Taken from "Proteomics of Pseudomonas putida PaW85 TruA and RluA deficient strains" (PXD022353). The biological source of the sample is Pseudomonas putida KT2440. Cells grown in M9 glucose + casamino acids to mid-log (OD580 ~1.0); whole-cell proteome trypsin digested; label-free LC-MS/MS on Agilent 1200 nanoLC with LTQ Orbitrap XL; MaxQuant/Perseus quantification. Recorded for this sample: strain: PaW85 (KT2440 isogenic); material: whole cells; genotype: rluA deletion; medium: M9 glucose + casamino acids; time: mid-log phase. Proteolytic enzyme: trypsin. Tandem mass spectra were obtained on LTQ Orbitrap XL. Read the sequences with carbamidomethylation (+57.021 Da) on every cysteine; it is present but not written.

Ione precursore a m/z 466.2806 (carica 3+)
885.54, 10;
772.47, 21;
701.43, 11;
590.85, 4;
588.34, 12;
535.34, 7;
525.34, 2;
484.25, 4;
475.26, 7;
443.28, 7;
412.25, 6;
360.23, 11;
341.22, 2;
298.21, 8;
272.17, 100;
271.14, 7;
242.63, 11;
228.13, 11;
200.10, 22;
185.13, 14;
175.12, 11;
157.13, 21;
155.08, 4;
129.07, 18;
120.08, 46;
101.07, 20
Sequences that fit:
1. GAAQALLALLDGKR | confident, 99%
PTMs: none
Elemental formula: C61H109N19O18
Theoretical neutral mass: 1395.8198 Da
Mass error: +0.1 ppm
Backbone bonds with an ion: 10 of 13
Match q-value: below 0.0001
Protein match: Transcriptional regulator, LacI family (PP_3415, Q88HE5)
Location: 308-321
Protein's organism: Pseudomonas putida
Observed mass: 1395.820 Da
Ion assignments:
101.07	a2+
129.07	b2+
157.13	int AL-CO
175.12	y1+
185.13	int AL
200.10	b3+
271.14	int AAQ
298.21	int ALL
360.23	y3+
443.28	y8++
475.26	y4+
535.34	y10++
588.34	y5+
590.85	y11-NH3++
701.43	y6+
772.47	y7+
885.54	y8+